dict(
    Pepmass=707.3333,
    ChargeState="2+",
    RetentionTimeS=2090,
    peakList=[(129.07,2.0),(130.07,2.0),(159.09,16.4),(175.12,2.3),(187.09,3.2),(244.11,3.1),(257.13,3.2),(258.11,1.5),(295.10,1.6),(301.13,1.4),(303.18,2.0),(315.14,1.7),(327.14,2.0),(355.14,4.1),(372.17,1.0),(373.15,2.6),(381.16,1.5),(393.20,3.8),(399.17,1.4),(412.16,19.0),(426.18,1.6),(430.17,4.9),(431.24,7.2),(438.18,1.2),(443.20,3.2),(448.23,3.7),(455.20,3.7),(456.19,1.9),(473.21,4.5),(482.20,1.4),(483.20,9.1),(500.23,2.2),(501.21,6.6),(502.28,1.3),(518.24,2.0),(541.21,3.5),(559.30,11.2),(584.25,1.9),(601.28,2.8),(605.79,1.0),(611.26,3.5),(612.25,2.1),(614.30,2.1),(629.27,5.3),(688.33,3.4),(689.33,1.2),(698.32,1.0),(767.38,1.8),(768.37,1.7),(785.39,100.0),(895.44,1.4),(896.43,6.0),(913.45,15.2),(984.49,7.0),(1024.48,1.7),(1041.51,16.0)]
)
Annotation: 785.39 (y8); 412.16 (b4-H2O); 159.09 (Imm-W); 1041.51 (y11); 913.45 (y9); 559.30 (y6); 483.20 (b5-H2O); 431.24 (y4); 984.49 (y10); 501.21 (b5); 896.43 (y9-NH3); 629.27 (b6); 430.17 (b4); 473.21 (a5); 355.14 (b3-H2O); 393.20 (y8++); 448.23 (y9-H2O++); 611.26 (b6-H2O); 688.33 (y7); 257.13 (GAQ internal); 443.20 (WGAQ internal); 244.11 (GW internal); 601.28 (a6); 373.15 (b3); 175.12 (y1); 614.30 (y12++); 303.18 (y2); 129.07 (GA internal); 767.38 (y8-H2O); 768.37 (y8-NH3); 1024.48 (y11-NH3); 258.11 (EGA internal); 895.44 (y9-H2O); 301.13 (GWG internal); 502.28 (y5); 372.17 (GWGA internal); 605.79 (y12-NH3++); 698.32 (precursor-H2O++)
Putative IDs:
- EGWGAQPEGAGAQR | high
Theoretical neutral mass: 1412.6433 Da
Precursor mass error: +6.2 ppm
Bond coverage: 11 of 13
Protein: Sorting nexin-9 (SNX9, Q9Y5X1)
Observed mass: 1412.652 Da

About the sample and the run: Sample: Homo sapiens. The peptide ions were fragmented by HCD.